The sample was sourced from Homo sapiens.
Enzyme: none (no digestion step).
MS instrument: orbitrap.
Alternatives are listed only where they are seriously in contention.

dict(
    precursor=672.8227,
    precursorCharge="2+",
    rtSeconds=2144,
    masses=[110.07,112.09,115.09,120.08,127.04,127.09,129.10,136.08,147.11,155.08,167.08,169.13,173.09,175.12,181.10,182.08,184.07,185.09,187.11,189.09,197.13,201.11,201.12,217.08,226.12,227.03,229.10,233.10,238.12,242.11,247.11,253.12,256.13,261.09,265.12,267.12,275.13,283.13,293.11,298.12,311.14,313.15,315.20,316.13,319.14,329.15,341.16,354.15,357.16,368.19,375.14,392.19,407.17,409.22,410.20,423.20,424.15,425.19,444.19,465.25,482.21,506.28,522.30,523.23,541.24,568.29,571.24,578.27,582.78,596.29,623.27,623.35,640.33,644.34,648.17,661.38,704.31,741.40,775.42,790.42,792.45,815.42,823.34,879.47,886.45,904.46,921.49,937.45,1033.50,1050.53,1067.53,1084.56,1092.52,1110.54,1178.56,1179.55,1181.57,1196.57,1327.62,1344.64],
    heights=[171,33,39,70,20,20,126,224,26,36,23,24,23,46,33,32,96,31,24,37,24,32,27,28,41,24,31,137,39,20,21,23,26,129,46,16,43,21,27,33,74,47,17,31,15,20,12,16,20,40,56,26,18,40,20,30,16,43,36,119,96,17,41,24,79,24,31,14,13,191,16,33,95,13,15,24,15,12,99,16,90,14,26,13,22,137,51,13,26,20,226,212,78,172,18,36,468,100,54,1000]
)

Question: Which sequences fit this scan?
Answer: MEYENRIRAY, probability 0.99

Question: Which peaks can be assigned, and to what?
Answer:
R-NH3 immonium 112.09
Y immonium 136.08
y1 182.08
a2 233.10
y2 253.12
b2 261.09
y3-NH3 392.19
y3 409.22
b3 424.15
y4 522.30
y5-NH3 661.38
y6-NH3 775.42
y6 792.45
b6 823.34
y7-NH3 904.46
y7 921.49
y8-NH3 1067.53
y8 1084.56
b8 1092.52
y9-NH3 1196.57
precursor 1344.64